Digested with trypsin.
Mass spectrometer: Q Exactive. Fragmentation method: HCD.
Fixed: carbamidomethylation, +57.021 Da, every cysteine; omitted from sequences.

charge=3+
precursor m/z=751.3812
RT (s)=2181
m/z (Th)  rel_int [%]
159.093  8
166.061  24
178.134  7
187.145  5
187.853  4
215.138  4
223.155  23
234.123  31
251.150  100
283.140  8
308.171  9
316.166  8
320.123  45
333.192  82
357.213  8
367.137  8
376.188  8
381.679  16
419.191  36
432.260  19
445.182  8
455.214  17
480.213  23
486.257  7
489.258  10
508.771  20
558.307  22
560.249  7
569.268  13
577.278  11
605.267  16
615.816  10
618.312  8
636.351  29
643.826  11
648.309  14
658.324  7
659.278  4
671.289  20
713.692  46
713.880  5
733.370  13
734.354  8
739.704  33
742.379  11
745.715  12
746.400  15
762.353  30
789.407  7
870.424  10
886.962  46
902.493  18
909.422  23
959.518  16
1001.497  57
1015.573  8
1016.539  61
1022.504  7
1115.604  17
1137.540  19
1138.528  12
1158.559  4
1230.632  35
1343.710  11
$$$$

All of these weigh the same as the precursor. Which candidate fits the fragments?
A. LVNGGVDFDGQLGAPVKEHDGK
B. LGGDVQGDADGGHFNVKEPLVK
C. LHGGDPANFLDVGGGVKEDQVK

C fits best. Matches among the b and y ions: 0 for A, 0 for B and 25 for C.

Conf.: 0.99
Ions assigned: 223.155 -> a(2) | 251.150 -> b(2) | 283.140 -> internal PAN | 308.171 -> b(3) | 357.213 -> y(3)-NH3 | 367.137 -> internal HGGD | 376.188 -> internal FLD | 381.679 -> b(8)++ | 455.214 -> b(9)++ | 480.213 -> b(5) | 508.771 -> y(10)++ | 558.307 -> y(11)++ | 569.268 -> b(11)++ | 577.278 -> b(6) | 615.816 -> y(12)++ | 618.312 -> y(5) | 648.309 -> b(7) | 658.324 -> internal PANFLD | 734.354 -> a(8) | 745.715 -> parent-NH3+++ | 746.400 -> y(6) | 762.353 -> b(8) | 886.962 -> y(17)++ | 902.493 -> y(8) | 909.422 -> b(9) | 959.518 -> y(9) | 1001.497 -> y(20)++ | 1016.539 -> y(10) | 1022.504 -> b(10) | 1115.604 -> y(11) | 1137.540 -> b(11) | 1230.632 -> y(12) | 1343.710 -> y(13)